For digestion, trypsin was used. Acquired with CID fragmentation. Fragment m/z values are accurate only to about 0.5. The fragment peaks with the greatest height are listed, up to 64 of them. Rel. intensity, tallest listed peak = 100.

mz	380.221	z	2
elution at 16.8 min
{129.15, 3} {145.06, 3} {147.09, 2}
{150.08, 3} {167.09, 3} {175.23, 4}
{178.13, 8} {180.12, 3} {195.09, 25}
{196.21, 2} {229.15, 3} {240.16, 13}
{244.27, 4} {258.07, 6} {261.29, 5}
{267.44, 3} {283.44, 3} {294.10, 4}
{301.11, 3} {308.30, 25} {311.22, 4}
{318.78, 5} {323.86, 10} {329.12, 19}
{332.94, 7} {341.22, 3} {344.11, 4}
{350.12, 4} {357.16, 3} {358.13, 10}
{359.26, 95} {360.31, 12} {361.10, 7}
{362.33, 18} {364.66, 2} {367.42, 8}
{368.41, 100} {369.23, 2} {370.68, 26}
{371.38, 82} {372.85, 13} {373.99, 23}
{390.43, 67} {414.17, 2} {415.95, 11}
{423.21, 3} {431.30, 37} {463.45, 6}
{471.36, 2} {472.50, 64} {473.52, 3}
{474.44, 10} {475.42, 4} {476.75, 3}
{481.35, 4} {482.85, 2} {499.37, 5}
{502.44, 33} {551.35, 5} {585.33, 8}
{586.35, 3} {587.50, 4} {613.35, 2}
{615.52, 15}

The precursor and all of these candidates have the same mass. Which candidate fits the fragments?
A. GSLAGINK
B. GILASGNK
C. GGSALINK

A
Matches (b and y ions) = 12 for A, 4 for B and 6 for C.

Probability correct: 98%
Fragment ions: 147.09 y1+ | 261.29 y2+ | 431.30 y4+ | 502.44 y5+ | 615.52 y6+ | 308.30 y6++ | 145.06 b2+ | 258.07 b3+ | 329.12 b4+ | 499.37 b6+ | 613.35 b7+ | 129.15 y1-H2O+ | 240.16 b3-H2O+ | 311.22 b4-H2O+ | 481.35 b6-H2O+ | 585.33 a7+ | 371.38 prec-H2O++